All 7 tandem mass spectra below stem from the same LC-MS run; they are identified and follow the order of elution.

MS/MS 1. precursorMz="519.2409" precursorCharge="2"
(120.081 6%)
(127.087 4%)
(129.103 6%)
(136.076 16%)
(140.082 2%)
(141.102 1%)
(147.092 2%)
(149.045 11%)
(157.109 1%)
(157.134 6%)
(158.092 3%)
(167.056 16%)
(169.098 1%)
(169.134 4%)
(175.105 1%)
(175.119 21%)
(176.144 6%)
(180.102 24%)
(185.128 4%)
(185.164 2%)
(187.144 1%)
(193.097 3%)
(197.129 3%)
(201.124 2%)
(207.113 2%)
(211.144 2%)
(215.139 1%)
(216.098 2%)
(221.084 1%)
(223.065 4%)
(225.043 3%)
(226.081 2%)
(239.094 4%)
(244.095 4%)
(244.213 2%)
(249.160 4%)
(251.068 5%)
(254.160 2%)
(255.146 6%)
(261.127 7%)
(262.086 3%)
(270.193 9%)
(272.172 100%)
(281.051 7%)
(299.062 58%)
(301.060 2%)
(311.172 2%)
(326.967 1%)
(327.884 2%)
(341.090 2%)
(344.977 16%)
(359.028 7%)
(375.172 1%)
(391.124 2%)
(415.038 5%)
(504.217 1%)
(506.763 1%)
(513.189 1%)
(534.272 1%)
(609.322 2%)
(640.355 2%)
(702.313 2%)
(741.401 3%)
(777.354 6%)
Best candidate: IM[+15.9949]NEFDPR
Assignment confidence: 98%
Theoretical neutral mass: 1036.4648 Da
Error: +2.4 ppm
Precursor neutral mass: 1036.467 Da
Ion assignments:
mz,ion
175.12,y1
272.17,y2
534.27,y4
777.35,y6
261.13,b2
375.17,b3
504.22,b4
157.11,y1-H2O
158.09,y1-NH3
254.16,y2-H2O
255.15,y2-NH3
197.13,b2-CH4SO
311.17,b3-CH4SO
702.31,b6-CH4SO
120.08,imm. F

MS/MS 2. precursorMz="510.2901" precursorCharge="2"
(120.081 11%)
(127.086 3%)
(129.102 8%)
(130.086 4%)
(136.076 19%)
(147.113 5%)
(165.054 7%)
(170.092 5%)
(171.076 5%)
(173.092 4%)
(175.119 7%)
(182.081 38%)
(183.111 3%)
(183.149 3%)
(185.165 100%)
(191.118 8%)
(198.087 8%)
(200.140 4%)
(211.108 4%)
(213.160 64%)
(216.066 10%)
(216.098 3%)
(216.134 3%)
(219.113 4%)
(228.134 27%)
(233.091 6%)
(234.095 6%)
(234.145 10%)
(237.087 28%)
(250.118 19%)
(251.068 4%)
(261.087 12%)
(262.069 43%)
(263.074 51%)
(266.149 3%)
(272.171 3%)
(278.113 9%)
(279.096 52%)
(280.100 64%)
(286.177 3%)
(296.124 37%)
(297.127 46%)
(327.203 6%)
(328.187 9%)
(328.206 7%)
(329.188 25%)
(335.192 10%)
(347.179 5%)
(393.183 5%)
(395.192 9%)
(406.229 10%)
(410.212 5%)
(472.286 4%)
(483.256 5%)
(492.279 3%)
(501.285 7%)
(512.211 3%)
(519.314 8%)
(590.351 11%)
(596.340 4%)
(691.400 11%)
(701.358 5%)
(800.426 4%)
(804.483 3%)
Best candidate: QSLTALATSK
Assignment confidence: 90%
Theoretical neutral mass: 1018.5659 Da
Error: -0.2 ppm
Precursor neutral mass: 1018.566 Da
Ion assignments:
mz,ion
147.11,y1
234.15,y2
335.19,y3
406.23,y4
519.31,y5
590.35,y6
691.40,y7
804.48,y8
216.10,b2
129.10,y1-H2O
130.09,y1-NH3
216.13,y2-H2O
198.09,b2-H2O
483.26,b5-H2O
596.34,b6-H2O
501.29,p-H2O^2

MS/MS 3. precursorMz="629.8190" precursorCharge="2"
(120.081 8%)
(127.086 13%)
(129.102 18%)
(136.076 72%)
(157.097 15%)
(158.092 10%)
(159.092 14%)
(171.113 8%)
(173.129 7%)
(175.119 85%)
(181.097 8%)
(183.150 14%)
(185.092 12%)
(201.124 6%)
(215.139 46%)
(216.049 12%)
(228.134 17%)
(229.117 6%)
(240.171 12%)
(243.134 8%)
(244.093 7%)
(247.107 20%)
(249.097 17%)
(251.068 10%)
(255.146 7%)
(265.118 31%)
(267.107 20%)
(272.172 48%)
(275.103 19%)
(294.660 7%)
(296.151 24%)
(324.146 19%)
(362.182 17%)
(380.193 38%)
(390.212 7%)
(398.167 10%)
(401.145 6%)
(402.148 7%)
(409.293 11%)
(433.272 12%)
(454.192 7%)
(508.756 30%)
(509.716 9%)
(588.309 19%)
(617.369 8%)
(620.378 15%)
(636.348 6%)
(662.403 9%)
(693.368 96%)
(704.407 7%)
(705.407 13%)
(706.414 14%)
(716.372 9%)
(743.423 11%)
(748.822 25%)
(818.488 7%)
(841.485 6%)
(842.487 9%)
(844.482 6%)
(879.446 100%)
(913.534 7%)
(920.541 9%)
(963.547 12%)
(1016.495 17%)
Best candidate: LEHWGNLYAR
Assignment confidence: 99%
Theoretical neutral mass: 1257.6255 Da
Error: -1.6 ppm
Precursor neutral mass: 1257.623 Da
Ion assignments:
mz,ion
175.12,y1
636.35,y5
693.37,y6
879.45,y7
508.76,y8^2
243.13,b2
380.19,b3
158.09,y1-NH3
362.18,b3-H2O
215.14,a2
228.13,internal-NL
249.10,internal-EH-H2O
267.11,internal-EH
296.15,internal-HW-CO
324.15,internal-HW
136.08,imm. Y
159.09,imm. W

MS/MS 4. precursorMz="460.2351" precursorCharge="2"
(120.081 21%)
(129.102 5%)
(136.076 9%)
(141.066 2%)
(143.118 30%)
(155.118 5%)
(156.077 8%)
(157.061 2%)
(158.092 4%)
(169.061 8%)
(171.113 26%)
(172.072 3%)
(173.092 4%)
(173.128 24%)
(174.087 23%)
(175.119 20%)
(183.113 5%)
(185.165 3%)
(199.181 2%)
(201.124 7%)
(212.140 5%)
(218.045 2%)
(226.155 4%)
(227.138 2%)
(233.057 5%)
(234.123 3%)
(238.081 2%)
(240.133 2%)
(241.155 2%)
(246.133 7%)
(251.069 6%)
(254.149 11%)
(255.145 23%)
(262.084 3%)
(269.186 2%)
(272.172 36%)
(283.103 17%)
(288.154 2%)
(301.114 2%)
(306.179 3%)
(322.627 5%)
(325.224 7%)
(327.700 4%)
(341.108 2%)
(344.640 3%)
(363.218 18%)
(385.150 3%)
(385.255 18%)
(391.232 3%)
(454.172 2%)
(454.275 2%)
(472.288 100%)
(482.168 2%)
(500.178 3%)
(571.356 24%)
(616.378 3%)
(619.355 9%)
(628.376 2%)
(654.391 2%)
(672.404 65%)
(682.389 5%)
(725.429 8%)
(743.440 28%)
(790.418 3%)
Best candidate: EGNFSLPR
Assignment confidence: 99%
Theoretical neutral mass: 918.4559 Da
Error: -0.3 ppm
Precursor neutral mass: 918.456 Da
Ion assignments:
mz,ion
175.12,y1
272.17,y2
385.26,y3
472.29,y4
619.36,y5
790.42,y7
301.11,b3
158.09,y1-NH3
255.15,y2-NH3
454.28,y4-H2O
169.06,b2-H2O
283.10,b3-H2O
120.08,imm. F

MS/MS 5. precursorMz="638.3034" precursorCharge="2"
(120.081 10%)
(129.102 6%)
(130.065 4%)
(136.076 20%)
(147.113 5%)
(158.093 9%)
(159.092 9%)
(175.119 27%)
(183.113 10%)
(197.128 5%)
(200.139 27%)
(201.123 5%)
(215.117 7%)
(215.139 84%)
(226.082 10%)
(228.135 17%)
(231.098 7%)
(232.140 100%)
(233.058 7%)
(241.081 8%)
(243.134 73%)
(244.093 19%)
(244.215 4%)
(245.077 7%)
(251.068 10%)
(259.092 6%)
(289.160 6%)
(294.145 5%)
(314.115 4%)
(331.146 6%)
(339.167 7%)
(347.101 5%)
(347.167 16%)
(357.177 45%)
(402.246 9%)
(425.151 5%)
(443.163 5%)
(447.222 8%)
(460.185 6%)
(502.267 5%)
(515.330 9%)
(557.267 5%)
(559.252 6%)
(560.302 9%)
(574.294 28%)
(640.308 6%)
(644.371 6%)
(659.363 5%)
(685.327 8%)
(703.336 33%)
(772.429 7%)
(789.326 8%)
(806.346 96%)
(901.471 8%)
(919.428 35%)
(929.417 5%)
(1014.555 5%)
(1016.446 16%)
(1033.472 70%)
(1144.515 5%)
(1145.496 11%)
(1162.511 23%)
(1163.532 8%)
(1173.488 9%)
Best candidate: IENLCENLDGR
Assignment confidence: 90%
Precursor neutral mass: 1274.592 Da
Ion assignments:
mz,ion
175.12,y1
232.14,y2
347.17,y3
574.29,y5
703.34,y6
806.35,y7
919.43,y8
1033.47,y9
1162.51,y10
243.13,b2
357.18,b3
158.09,y1-NH3
557.27,y5-NH3
685.33,y6-H2O
789.33,y7-NH3
1016.45,y9-NH3
1145.50,y10-NH3
339.17,b3-H2O
215.14,a2
200.14,internal-NL-CO
226.08,internal-EN-H2O
228.14,internal-NL
233.06,internal-CE
244.09,internal-EN
331.15,internal-NLC
347.10,internal-CEN
460.19,internal-ENLC

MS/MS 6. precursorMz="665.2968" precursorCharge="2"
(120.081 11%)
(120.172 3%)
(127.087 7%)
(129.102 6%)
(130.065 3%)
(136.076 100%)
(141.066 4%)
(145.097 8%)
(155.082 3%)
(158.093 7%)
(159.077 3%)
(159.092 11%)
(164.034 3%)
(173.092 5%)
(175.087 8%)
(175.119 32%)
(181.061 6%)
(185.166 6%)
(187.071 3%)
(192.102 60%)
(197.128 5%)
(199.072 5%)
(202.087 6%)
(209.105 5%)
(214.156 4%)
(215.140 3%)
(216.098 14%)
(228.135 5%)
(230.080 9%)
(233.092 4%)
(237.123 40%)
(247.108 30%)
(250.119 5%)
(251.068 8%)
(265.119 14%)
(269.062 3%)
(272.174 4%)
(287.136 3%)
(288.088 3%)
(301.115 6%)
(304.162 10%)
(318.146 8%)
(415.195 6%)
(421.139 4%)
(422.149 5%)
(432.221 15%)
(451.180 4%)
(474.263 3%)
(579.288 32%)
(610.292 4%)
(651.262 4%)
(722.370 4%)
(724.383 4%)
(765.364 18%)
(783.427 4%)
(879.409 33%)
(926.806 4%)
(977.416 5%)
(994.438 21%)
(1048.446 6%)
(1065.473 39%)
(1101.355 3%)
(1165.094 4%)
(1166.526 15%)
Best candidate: YTADNWFQER
Assignment confidence: 99%
Theoretical neutral mass: 1328.5786 Da
Error: +0.4 ppm
Precursor neutral mass: 1328.579 Da
Ion assignments:
mz,ion
175.12,y1
304.16,y2
432.22,y3
579.29,y4
765.36,y5
879.41,y6
994.44,y7
1065.47,y8
1166.53,y9
265.12,b2
451.18,b4
158.09,y1-NH3
287.14,y2-NH3
415.20,y3-NH3
977.42,y7-NH3
1048.45,y8-NH3
247.11,b2-H2O
318.15,b3-H2O
237.12,a2
145.10,internal-TA-CO
155.08,internal-TA-H2O
159.08,internal-AD-CO
173.09,internal-TA
187.07,internal-AD
301.12,internal-ADN
120.08,imm. F
136.08,imm. Y
159.09,imm. W

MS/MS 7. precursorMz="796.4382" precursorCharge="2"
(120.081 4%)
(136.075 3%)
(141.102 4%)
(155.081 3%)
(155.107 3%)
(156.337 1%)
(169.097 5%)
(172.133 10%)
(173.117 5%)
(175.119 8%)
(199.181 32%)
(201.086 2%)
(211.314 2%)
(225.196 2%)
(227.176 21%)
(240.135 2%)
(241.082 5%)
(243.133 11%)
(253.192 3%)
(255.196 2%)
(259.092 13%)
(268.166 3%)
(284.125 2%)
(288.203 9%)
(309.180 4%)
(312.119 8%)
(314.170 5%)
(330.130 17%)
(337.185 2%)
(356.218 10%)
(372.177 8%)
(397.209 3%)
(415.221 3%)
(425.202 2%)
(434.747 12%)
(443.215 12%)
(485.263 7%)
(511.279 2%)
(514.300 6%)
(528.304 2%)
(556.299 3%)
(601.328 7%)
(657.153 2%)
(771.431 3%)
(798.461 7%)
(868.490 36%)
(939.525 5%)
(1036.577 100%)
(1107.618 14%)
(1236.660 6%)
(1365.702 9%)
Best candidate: IIEEAPAPGLSPELR
Assignment confidence: 99%
Theoretical neutral mass: 1590.8617 Da
Error: +0.1 ppm
Precursor neutral mass: 1590.862 Da
Ion assignments:
mz,ion
175.12,y1
288.20,y2
514.30,y4
601.33,y5
771.43,y7
868.49,y8
434.75,y8^2
939.53,y9
1036.58,y10
1107.62,y11
1236.66,y12
1365.70,y13
227.18,b2
356.22,b3
485.26,b4
556.30,b5
199.18,a2
528.30,a5
141.10,internal-AP-CO
155.08,internal-PG
169.10,internal-AP
201.09,internal-EA
240.14,internal-APA
241.08,internal-EE-H2O
243.13,internal-IE
259.09,internal-EE
268.17,internal-PGL
312.12,internal-EEA-H2O
330.13,internal-EEA
337.19,internal-APAP
372.18,internal-IEE
443.22,internal-IEEA

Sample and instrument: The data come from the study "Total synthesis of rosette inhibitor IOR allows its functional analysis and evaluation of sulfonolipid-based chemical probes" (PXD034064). The sample was digested using trypsin.